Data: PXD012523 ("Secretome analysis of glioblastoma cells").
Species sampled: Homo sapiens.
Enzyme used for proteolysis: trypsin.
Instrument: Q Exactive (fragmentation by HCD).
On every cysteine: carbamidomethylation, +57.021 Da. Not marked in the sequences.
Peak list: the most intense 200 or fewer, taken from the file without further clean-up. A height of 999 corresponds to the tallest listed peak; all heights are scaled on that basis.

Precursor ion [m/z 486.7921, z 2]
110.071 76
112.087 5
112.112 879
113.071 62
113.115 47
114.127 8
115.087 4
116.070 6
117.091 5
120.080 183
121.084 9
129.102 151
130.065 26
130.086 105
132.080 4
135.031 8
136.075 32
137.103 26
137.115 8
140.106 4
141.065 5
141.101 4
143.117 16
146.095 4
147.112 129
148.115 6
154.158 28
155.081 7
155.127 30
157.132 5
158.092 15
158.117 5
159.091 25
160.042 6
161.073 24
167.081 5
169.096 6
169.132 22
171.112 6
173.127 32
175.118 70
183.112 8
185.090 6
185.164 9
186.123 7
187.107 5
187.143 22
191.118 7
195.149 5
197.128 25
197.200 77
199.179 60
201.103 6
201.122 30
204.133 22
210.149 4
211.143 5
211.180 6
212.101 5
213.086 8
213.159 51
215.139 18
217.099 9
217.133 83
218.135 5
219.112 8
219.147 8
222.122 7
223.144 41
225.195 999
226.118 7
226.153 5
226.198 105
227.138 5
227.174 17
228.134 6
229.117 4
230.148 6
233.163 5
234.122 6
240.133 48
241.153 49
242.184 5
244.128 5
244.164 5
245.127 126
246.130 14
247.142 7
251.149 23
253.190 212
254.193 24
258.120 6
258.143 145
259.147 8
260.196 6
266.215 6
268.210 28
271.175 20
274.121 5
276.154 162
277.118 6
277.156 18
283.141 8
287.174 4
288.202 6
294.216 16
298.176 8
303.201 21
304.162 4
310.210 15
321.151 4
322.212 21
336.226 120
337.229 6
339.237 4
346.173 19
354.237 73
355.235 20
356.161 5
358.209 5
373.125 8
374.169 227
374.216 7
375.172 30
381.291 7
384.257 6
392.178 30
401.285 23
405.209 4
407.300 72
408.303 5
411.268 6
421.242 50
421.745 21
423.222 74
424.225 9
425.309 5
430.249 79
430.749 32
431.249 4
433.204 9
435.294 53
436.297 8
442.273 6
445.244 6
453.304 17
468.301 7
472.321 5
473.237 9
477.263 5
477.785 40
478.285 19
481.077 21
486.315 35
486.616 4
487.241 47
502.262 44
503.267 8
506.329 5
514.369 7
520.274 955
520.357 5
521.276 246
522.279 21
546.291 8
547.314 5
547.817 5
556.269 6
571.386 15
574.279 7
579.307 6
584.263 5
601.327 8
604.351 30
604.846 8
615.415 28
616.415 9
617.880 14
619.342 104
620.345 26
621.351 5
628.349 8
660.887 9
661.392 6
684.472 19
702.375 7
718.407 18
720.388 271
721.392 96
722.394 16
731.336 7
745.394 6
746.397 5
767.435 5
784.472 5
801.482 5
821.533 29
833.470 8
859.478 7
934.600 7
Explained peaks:
- 112.11: a1
- 113.12: a1 M+1
- 120.08: Imm-F
- 121.08: Imm-F M+1
- 129.10: y1-18
- 130.09: y1-17
- 140.11: b1
- 147.11: y1
- 148.12: y1 M+1
- 169.13: int. VP-28
- 173.13: int. TV-28
- 183.11: int. TV-18
- 187.14: int. LT-28
- 197.13: int. VP
- 201.12: int. TV
- 215.14: int. LT
- 217.13: int. PF-28
- 218.14: int. PF-28 M+1
- 225.20: a2
- 226.20: a2 M+1
- 245.13: int. PF
- 246.13: int. PF M+1
- 253.19: b2
- 254.19: b2 M+1
- 258.14: y2-18
- 259.15: y2-18 M+1
- 276.15: y2
- 277.12: int. FE
- 277.16: y2 M+1
- 298.18: int. TVP
- 336.23: b3-18
- 337.23: b3-18 M+1
- 354.24: b3
- 356.16: int. PFE-18
- 374.17: int. PFE
- 375.17: int. PFE M+1
- 405.21: y3-18
- 423.22: y3
- 424.23: y3 M+1
- 425.31: a4
- 435.29: b4-18
- 436.30: b4-18 M+1
- 445.24: int. TVPF
- 453.30: b4
- 473.24: int. VPFE
- 477.79: precursor-18^2
- 478.29: precursor-18^2 M+1
- 502.26: y4-18
- 503.27: y4-18 M+1
- 520.27: y4
- 521.28: y4 M+1
- 522.28: y4 M+2
- 601.33: y5-18
- 619.34: y5
- 620.35: y5 M+1
- 621.35: y5 M+2
- 702.38: y6-18
- 720.39: y6
- 721.39: y6 M+1
- 722.39: y6 M+2
- 833.47: y7
Best match: [Delta:H(2)C(2)]-LLTVPFEK [85%]
Modifications: an acetaldehyde adduct on the N-terminus; Theoretical neutral mass: 971.5692 Da; Error: +0.5 ppm; Share of listed intensity explained: 74%; Backbone bonds with an ion: 7 of 7; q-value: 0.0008; Taxon: Homo sapiens; Precursor neutral mass: 971.570 Da; Order not fixed by the main ion series: none